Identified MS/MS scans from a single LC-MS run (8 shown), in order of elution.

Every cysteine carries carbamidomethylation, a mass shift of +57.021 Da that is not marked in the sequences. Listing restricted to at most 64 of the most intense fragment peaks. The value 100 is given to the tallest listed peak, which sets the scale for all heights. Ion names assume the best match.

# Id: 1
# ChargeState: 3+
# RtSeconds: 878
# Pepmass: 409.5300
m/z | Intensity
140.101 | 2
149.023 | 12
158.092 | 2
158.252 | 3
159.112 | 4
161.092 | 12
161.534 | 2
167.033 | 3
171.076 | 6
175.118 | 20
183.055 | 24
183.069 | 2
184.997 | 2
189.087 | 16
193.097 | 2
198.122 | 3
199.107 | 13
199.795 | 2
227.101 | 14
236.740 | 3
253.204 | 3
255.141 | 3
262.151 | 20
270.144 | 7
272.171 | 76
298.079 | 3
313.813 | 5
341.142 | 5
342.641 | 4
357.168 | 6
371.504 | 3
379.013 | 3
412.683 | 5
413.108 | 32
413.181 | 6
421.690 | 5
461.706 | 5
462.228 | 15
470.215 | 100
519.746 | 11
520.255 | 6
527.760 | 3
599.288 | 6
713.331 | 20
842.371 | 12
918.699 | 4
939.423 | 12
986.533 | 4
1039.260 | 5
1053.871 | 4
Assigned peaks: y1 at 175.12, y2 at 262.15, y4 at 462.23, y5 at 599.29, y6 at 713.33, y6^2 at 357.17, y7 at 842.37, y7^2 at 421.69, y8 at 939.42, y8^2 at 470.22, y8^3 at 313.81, y9^2 at 519.75, b2 at 189.09, y1-NH3 at 158.09, y7-H2O^2 at 412.68, y7-NH3^2 at 413.18, y8-NH3^2 at 461.71, b2-H2O at 171.08, b3-H2O at 270.14, a2 at 161.09, internal PE-CO at 199.11, internal PE at 227.10, internal PEN at 341.14
Proposed peptide: TSVPENHAQ[Deamidated]SR
How sure: 99%
Modified residues: deamidation on Q9
Elemental formula: C49H79N17O20
Monoisotopic mass: 1225.5687 Da
Intensity explained: 60%
Bonds covered: 8 of 10
Source protein: Serine/arginine repetitive matrix protein 2 (SRRM2, Q9UQ35)
Residues: 2170-2180
Taxon: Homo sapiens
Observed mass: 1225.568 Da
Residues whose order the peaks leave open: T1-S2, A8-Q9

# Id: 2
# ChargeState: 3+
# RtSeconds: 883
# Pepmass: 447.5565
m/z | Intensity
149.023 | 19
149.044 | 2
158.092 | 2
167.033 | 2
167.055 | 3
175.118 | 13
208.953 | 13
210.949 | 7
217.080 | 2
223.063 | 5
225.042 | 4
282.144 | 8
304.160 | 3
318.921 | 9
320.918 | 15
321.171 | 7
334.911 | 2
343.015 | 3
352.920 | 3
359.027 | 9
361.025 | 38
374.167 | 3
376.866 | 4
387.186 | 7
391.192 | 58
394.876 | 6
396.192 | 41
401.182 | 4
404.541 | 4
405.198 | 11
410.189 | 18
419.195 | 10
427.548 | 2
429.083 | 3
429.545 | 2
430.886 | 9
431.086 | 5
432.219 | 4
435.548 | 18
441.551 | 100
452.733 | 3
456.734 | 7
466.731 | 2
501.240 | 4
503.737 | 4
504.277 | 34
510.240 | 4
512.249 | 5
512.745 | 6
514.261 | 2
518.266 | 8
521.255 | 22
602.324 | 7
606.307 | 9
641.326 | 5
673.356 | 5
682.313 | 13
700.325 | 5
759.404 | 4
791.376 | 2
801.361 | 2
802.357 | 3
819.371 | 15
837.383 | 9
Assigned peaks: y1 at 175.12, y2 at 304.16, y3 at 391.19, y4 at 504.28, y5^2 at 321.17, y7^2 at 456.73, y8^2 at 521.26, b5 at 700.33, b6 at 837.38, b6^2 at 419.20, y1-NH3 at 158.09, y3-NH3 at 374.17, y8-H2O^2 at 512.25, y8-NH3^2 at 512.75, b2-H2O at 282.14, b5-H2O at 682.31, b6-H2O at 819.37, b6-H2O^2 at 410.19, b7-H2O^2 at 466.73, prec-H2O^3 at 441.55, internal SE at 217.08
Proposed peptide: [Acetyl]-EKERDHISER
How sure: 98%
Modified residues: acetylation on the N-terminus
Elemental formula: C54H89N19O21
Monoisotopic mass: 1339.6480 Da
Intensity explained: 52%
Bonds covered: 7 of 9
Source protein: Splicing regulatory glutamine/lysine-rich protein 1 (SREK1, Q8WXA9)
Residues: 420-429
Taxon: Homo sapiens
Observed mass: 1339.648 Da
Residues whose order the peaks leave open: E1-K2, R4-D5

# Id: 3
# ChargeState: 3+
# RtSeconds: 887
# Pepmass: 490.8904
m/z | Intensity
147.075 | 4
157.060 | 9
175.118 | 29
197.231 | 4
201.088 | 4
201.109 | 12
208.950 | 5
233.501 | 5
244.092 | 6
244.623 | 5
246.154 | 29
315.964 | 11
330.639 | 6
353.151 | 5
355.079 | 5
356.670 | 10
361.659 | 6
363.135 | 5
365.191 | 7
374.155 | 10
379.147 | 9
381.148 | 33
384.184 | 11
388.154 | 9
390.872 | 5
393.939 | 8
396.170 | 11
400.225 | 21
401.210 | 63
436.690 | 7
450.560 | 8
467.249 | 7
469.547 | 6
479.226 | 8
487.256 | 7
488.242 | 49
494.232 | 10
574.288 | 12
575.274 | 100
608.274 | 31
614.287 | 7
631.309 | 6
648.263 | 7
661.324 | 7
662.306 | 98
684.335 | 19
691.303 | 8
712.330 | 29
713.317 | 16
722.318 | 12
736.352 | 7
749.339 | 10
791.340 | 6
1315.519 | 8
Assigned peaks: y1 at 175.12, y3 at 401.21, y3^2 at 201.11, y4 at 488.24, y4^2 at 244.62, y5 at 575.27, y6 at 662.31, y7 at 749.34, y11^2 at 614.29, b2 at 244.09, b3 at 381.15, b4 at 494.23, b5 at 608.27, b6 at 722.32, b6^2 at 361.66, y3-NH3 at 384.18, b3-H2O at 363.14, b7-H2O at 791.34, b7-H2O^2 at 396.17, a3 at 353.15, internal HLN at 365.19
Proposed peptide: DQHLNNSSSSPQ[Deamidated]R
How sure: 99%
Modified residues: deamidation on Q12
Elemental formula: C57H91N21O25
Monoisotopic mass: 1469.6495 Da
Intensity explained: 62%
Bonds covered: 10 of 12
Source protein: Pericentriolar material 1 protein (PCM1, Q15154)
Residues: 422-434
Taxon: Homo sapiens
Observed mass: 1469.649 Da
Residues whose order the peaks leave open: D1-Q2, P11-Q12

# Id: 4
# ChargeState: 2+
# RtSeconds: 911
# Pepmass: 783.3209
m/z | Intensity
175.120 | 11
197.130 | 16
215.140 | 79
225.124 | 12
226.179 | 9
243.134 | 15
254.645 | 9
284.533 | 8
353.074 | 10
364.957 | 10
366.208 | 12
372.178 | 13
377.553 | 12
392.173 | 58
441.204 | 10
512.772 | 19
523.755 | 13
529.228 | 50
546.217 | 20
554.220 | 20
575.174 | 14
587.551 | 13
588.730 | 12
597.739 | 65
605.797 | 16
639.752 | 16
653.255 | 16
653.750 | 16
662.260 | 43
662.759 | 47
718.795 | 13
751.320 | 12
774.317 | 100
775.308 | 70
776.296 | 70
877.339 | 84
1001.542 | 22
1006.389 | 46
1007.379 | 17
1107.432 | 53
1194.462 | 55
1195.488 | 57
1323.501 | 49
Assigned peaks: y1 at 175.12, y3 at 392.17, y4 at 529.23, y6 at 776.30, y7 at 877.34, y8 at 1006.39, y9 at 1107.43, y9^2 at 554.22, y10 at 1194.46, y10^2 at 597.74, y11 at 1323.50, y11^2 at 662.26, y12^2 at 718.80, b2 at 243.13, b3 at 372.18, y10-H2O^2 at 588.73, y11-H2O^2 at 653.26, y11-NH3^2 at 653.75, b2-H2O at 225.12, b4-H2O at 441.20, a2 at 215.14, prec-H2O^2 at 774.32, y11^2+i at 662.76
Proposed peptide: Q[Deamidated]IESTETSCHGCR
How sure: 99%
Modified residues: deamidation on Q1
Elemental formula: C59H96N20O26S2
Monoisotopic mass: 1564.6246 Da
Intensity explained: 71%
Bonds covered: 10 of 12
Source protein: E3 ubiquitin-protein ligase RNF114 (RNF114, Q9Y508)
Residues: 83-95
Taxon: Homo sapiens
Observed mass: 1564.627 Da
Residues whose order the peaks leave open: S8-C9, G11-C12

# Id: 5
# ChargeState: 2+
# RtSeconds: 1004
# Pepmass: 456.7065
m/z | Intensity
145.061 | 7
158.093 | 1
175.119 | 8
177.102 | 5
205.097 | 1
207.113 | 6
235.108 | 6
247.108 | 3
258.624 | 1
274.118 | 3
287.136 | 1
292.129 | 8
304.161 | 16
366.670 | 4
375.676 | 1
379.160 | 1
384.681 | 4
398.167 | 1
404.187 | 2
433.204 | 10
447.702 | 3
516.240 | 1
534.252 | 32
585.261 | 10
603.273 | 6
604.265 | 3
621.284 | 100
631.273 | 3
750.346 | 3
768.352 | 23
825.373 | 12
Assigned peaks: y1 at 175.12, y2 at 304.16, y3 at 433.20, y4 at 534.25, y5 at 621.28, y6 at 768.35, y6^2 at 384.68, y7 at 825.37, b2 at 145.06, b3 at 292.13, b4 at 379.16, y1-NH3 at 158.09, y2-NH3 at 287.14, y4-H2O at 516.24, y4-H2O^2 at 258.62, y5-H2O at 603.27, y6-H2O at 750.35, y6-H2O^2 at 375.68, y7-H2O^2 at 404.19, b3-H2O at 274.12, prec-H2O^2 at 447.70, internal GF-CO at 177.10, internal GF at 205.10, internal FS-CO at 207.11, internal FS at 235.11
Proposed peptide: SGFSTEER
How sure: 99%
Modified residues: none
Elemental formula: C37H57N11O16
Monoisotopic mass: 911.3985 Da
Intensity explained: 92%
Bonds covered: 7 of 7
Source protein: Inorganic pyrophosphatase (PPA1, Q15181)
Residues: 2-9
Taxon: Homo sapiens
Observed mass: 911.398 Da
Residues whose order the peaks leave open: none

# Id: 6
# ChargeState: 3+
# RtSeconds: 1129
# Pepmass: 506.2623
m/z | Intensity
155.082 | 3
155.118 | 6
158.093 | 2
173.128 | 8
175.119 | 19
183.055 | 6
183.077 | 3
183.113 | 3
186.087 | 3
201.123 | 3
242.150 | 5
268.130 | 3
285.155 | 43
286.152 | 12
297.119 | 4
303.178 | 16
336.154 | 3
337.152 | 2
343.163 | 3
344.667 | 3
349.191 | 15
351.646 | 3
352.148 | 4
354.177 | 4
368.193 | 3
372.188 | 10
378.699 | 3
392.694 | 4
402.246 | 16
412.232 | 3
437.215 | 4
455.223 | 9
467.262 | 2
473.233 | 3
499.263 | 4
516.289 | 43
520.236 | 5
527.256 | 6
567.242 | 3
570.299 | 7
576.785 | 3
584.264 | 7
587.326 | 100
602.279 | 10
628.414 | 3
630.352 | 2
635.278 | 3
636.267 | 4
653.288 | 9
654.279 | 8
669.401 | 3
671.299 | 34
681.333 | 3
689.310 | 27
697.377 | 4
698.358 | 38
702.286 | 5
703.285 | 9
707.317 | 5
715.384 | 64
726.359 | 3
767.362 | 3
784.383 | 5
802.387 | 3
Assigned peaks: y1 at 175.12, y2 at 303.18, y3 at 402.25, y4 at 516.29, y5 at 587.33, y6 at 715.38, b2 at 285.16, b3 at 372.19, b4 at 473.23, b5 at 602.28, b6 at 689.31, b7 at 802.39, y1-NH3 at 158.09, y2-NH3 at 286.15, y4-NH3 at 499.26, y5-NH3 at 570.30, y6-NH3 at 698.36, b2-NH3 at 268.13, b3-H2O at 354.18, b4-H2O at 455.22, b5-H2O at 584.26, b6-H2O at 671.30, b6-H2O^2 at 336.15, b7-H2O at 784.38, b7-H2O^2 at 392.69, internal SL-CO at 173.13, internal SL-H2O at 183.11, internal AN at 186.09, internal SL at 201.12, internal LQ at 242.15
Proposed peptide: [Acetyl]-NKSTESLQANVQR
How sure: 99%
Modified residues: acetylation on the N-terminus
Elemental formula: C61H105N21O24
Monoisotopic mass: 1515.7641 Da
Intensity explained: 78%
Bonds covered: 11 of 12
Source protein: Large ribosomal subunit protein eL13 (RPL13, P26373)
Residues: 104-116
Taxon: Homo sapiens
Observed mass: 1515.765 Da
Residues whose order the peaks leave open: N1-K2

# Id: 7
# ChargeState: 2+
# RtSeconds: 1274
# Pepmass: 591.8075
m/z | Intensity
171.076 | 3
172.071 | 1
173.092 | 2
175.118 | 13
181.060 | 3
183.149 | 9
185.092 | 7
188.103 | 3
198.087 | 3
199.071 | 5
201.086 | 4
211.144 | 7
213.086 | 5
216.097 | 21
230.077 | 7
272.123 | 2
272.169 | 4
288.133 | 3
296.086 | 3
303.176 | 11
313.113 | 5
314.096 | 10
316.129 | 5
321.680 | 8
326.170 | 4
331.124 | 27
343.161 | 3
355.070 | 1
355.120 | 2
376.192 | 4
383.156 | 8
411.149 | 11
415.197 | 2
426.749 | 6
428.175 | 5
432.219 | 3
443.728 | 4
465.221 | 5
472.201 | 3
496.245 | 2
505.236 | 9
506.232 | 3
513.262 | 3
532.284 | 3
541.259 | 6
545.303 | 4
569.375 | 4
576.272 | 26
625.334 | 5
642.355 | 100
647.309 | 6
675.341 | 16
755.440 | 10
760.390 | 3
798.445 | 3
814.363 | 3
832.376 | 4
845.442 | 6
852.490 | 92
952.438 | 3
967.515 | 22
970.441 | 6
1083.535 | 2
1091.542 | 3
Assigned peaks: y1 at 175.12, y2 at 303.18, y3 at 432.22, y4 at 545.30, y5 at 642.36, y5^2 at 321.68, y6 at 755.44, y7 at 852.49, y7^2 at 426.75, y8 at 967.52, b2 at 216.10, b3 at 331.12, b4 at 428.18, b5 at 541.26, y5-NH3 at 625.33, b2-H2O at 198.09, b2-NH3 at 199.07, b3-H2O at 313.11, b3-NH3 at 314.10, b4-NH3 at 411.15, a2 at 188.10, a5 at 513.26, internal PL-CO at 183.15, internal N[Deamidated]P-CO at 185.09, internal PL at 211.14, internal N[Deamidated]P at 213.09, internal NN[Deamidated] at 230.08, internal N[Deamidated]PL at 326.17
Proposed peptide: TNN[Deamidated]PLPLEQR
How sure: 99%
Modified residues: deamidation on N3
Elemental formula: C50H83N15O18
Monoisotopic mass: 1181.6041 Da
Intensity explained: 71%
Bonds covered: 8 of 9
Source protein: Exportin-7 (XPO7, Q9UIA9)
Residues: 74-83
Taxon: Homo sapiens
Observed mass: 1181.600 Da
Residues whose order the peaks leave open: T1-N2

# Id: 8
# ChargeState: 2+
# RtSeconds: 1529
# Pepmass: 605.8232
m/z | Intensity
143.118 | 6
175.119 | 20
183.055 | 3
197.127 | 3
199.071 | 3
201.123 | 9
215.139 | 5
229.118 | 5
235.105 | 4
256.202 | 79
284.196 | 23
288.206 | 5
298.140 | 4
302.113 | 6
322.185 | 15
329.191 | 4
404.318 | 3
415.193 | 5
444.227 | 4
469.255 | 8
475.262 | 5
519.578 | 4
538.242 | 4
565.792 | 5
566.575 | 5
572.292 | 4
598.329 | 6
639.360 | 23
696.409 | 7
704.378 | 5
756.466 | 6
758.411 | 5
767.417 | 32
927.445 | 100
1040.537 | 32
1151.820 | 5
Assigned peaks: y1 at 175.12, y2 at 322.19, y3 at 469.26, y5 at 639.36, y6 at 767.42, y7 at 927.45, y8 at 1040.54, b2 at 284.20, b3 at 444.23, b4 at 572.29, a1 at 143.12, a2 at 256.20
Proposed peptide: [Acetyl]-KLCQGLFFR
How sure: 99%
Modified residues: acetylation on the N-terminus
Elemental formula: C56H87N15O13S
Monoisotopic mass: 1209.6328 Da
Intensity explained: 75%
Bonds covered: 7 of 8
Source protein: Hypoxia up-regulated protein 1 (HYOU1, Q9Y4L1)
Residues: 803-811
Taxon: Homo sapiens
Observed mass: 1209.632 Da
Residues whose order the peaks leave open: G5-L6

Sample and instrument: The sample was taken from Homo sapiens. A COFRADIC protocol is applied to enrich ubiquitinated peptides from a native human Jurkat cell lysate and map endogenous ubiquitination sites without tagged ubiquitin or remnant antibodies. A single lysate was processed and its COFRADIC fractions were analysed separately by LC-MS/MS. Sample details: run type: fraction series; strain: Jurkat; material: cell lysate; extract: ubiquitinated peptides (COFRADIC enrichment); method: Q Exactive. The protease here was trypsin. Tandem mass spectra were obtained by HCD.